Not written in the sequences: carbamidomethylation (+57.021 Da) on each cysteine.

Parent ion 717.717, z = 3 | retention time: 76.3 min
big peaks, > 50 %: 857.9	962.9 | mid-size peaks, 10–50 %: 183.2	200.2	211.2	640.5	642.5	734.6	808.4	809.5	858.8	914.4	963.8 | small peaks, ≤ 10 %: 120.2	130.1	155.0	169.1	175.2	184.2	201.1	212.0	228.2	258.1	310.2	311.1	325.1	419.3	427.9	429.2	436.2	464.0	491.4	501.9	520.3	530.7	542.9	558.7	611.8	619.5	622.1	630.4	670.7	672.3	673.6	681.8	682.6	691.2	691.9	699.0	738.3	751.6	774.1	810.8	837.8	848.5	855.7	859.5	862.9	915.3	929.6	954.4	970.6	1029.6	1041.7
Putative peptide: NLPIVFSTGYGGAGIREPFR - 99%
PTMs: none
Share of listed intensity explained: 63%
Backbone bonds with an ion: 9 of 19
Neutral mass: 2150.129 Da
Stretches of unproven order: N1-L2, S7-T8, Y10-E17, P18-F19
Peak identities: y16²⁺ 857.9 | y18²⁺ 962.9 | y15²⁺ 808.4 | y14²⁺ 734.6 | a2 200.2 | b2-NH3 211.2 | y17²⁺ 914.4 | y12²⁺ 640.5 | y18³⁺ 642.5 | y11²⁺ 611.8 | b2 228.2 | immonium F 120.2 | y3 419.3 | y1 175.2 | b3 325.1 | b5-NH3 520.3 | b9 929.6

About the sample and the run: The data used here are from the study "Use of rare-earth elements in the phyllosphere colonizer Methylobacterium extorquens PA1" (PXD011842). The sample was sourced from Methylorubrum extorquens PA1. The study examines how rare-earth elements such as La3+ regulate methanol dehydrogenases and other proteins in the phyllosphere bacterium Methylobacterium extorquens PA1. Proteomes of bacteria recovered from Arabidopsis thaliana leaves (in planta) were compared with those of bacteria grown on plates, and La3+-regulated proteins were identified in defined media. Experimental condition: strain: PA1; material: bacterial cells. The proteins had been digested by trypsin. Note that the data were acquired on Orbitrap Fusion with HCD fragmentation. The fragment scans are low resolution (about ±0.5 m/z).